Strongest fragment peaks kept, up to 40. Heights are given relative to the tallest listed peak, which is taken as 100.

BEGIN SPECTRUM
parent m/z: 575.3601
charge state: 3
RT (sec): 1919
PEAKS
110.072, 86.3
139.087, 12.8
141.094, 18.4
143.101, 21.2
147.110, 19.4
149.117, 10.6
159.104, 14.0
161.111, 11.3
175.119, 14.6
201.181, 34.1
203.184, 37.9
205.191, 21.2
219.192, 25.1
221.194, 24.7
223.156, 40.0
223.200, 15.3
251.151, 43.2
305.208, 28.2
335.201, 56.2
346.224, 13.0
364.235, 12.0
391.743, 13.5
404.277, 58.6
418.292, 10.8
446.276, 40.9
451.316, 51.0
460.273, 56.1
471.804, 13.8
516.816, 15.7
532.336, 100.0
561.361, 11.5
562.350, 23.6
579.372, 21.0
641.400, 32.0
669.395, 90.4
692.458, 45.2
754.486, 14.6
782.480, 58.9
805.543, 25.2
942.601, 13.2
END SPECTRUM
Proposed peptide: [+304.2054]-VQHIHLLQK[+304.2054]
Match confidence: confident
Formula: C65[13C]14H134N22[15N]2O18
Monoisotopic mass: 1723.0718 Da
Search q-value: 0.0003
Residues the ladder does not order: none
Identified fragments:
b2	532.336
b3	669.395
immonium H	110.072
b4	782.480
b1	404.277
b3^2	335.201
b5^2	460.273
y1	451.316
y3	692.458
HI internal	251.151
HI-28 internal	223.156
a3	641.400
y4	805.543
y2-17	562.350
y2	579.372
b6^2	516.816
a4	754.486
y5^2	471.804
b4^2	391.743
y5	942.601
IHL internal	364.235
y2-18	561.361

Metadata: The origin of the sample is Sus scrofa domesticus. Proteins were cut into peptides with trypsin. The instrument was Orbitrap Fusion, and the fragmentation method was HCD.